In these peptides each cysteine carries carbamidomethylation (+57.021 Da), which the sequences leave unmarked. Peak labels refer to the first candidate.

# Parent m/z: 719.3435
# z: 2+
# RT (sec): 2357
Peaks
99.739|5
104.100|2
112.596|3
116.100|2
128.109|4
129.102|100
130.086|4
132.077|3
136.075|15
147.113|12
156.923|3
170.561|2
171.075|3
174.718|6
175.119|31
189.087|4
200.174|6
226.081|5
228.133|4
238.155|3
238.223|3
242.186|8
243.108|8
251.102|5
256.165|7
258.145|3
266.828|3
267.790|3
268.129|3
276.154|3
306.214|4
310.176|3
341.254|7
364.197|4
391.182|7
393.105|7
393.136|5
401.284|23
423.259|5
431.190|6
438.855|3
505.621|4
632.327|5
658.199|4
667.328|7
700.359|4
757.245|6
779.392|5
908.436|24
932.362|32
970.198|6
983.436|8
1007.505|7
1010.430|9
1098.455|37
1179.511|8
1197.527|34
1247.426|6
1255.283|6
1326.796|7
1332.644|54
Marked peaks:
m/z 147.113: y1 +K
m/z 276.154: y2 +E
m/z 391.182: y3 +D
m/z 632.327: y5 +IQ
m/z 779.392: y6 +F
m/z 908.436: y7 +E
m/z 1007.505: y8 +V
m/z 189.087: b2 +ST
m/z 431.190: b4 +NQ
m/z 129.102: y1-H2O
m/z 130.086: y1-NH3
m/z 258.145: y2-H2O
m/z 1332.644: y11-H2O
m/z 171.075: b2-H2O
Suggested sequence: STNQVEFIQDEK, probability 0.99
Chemical formula: C61H96N16O24 | Theoretical neutral mass: 1436.6783 Da | Error: -4.1 ppm | Bond coverage: 8 of 11 | Source protein: Nuclear pore membrane glycoprotein gp210-related (A0A3Q0KNR4) | Location: 1778-1789 | Protein's organism: Schistosoma mansoni | Precursor neutral mass: 1436.672 Da

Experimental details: Source organism: Schistosoma mansoni. Conditions of this sample: material: esophageal fragment of adult worm; time: adult, 45 days after mouse infection. Proteins were digested with trypsin. The instrument used was Q Exactive HF.